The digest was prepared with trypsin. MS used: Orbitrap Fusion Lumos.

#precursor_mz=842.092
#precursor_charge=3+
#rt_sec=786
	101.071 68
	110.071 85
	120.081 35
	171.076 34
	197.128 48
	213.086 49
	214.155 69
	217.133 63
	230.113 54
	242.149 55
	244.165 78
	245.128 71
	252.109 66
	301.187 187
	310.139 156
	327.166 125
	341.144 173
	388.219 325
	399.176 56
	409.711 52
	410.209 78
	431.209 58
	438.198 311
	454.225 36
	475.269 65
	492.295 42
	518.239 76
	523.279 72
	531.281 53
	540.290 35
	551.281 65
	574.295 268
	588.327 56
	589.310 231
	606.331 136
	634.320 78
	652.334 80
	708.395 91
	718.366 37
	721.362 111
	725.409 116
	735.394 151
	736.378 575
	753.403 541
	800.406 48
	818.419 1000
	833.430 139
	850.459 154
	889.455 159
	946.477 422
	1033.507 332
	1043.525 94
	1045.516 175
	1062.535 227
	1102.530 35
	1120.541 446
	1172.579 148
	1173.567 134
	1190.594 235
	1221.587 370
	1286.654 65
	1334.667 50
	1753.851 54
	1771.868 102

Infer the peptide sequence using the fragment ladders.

Precursor m/z = 842.092, charge = 3+, neutral mass = 2523.254 Da.

y ions in order from the C-terminus, measured from water plus a proton (19.018):
y2 244.165: +225.147 = a gap that could be K + P
y3 301.187: +57.022 = G
y4 388.219: +87.032 = S
y5 574.295: +186.076 = W
y6 721.362: +147.067 = F
y7 818.419: +97.057 = P
y8 889.455: +71.036 = A
y9 946.477: +57.022 = G
y10 1033.507: +87.030 = S
y11 1120.541: +87.034 = S
y12 1221.587: +101.046 = T
y13 1334.667: +113.080 = L/I
y? 1771.868: +437.201 = an open gap
The whole peptide (MH+) lies 752.39 above the last y ion, matching an open gap

b series, reading in from the N-terminus, initial value a proton (1.007):
b2 242.149: +241.142 = a gap that could be L/I + Q
b4 492.295: +250.146 = a gap that could be H + L/I
b5 606.331: +114.036 = N
b6 753.403: +147.072 = F
b7 850.459: +97.056 = P
b9 1062.535: +212.076 = a gap that could be D + P
b10 1190.594: +128.059 = Q

The steps fix [gap 241.142][gap 250.146]NFP[gap 212.076]QLTSSGAPFWSG[gap 225.147], where a mass stands for residues that they leave open. Each L may be isoleucine.

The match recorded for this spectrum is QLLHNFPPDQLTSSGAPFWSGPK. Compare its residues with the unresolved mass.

The gap of 241.142 is QL, calculated 241.143.
The gap of 250.146 is LH, calculated 250.143.
The gap of 212.076 is PD, calculated 212.080.
The gap of 225.147 is PK, calculated 225.148.
The whole peptide comes to 2523.255 Da, against 2523.254 measured.

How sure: 99%
What each peak is: 244.165 -> y2, 301.187 -> y3, 388.219 -> y4, 574.295 -> y5, 721.362 -> y6, 818.419 -> y7, 409.711 -> y7^2, 889.455 -> y8, 946.477 -> y9, 1033.507 -> y10, 1120.541 -> y11, 1221.587 -> y12, 1334.667 -> y13, 1771.868 -> y17, 242.149 -> b2, 492.295 -> b4, 606.331 -> b5, 753.403 -> b6, 850.459 -> b7, 1062.535 -> b9, 1190.594 -> b10, 800.406 -> y7-H2O, 1102.530 -> y11-H2O, 1753.851 -> y17-H2O, 475.269 -> b4-NH3, 588.327 -> b5-H2O, 589.310 -> b5-NH3, 735.394 -> b6-H2O, 736.378 -> b6-NH3, 833.430 -> b7-NH3, 1045.516 -> b9-NH3, 1172.579 -> b10-H2O, 1173.567 -> b10-NH3, 1286.654 -> b11-NH3, 101.071 -> a1, 214.155 -> a2, 725.409 -> a6, 213.086 -> int PD, 217.133 -> int FP-CO, 245.128 -> int FP, 252.109 -> int HN, 310.139 -> int PPD, 341.144 -> int PDQ, 399.176 -> int HNF, 431.209 -> int PFW, 438.198 -> int PPDQ, 518.239 -> int PFWS, 551.281 -> int PPDQL, 110.071 -> H immonium, 120.081 -> F immonium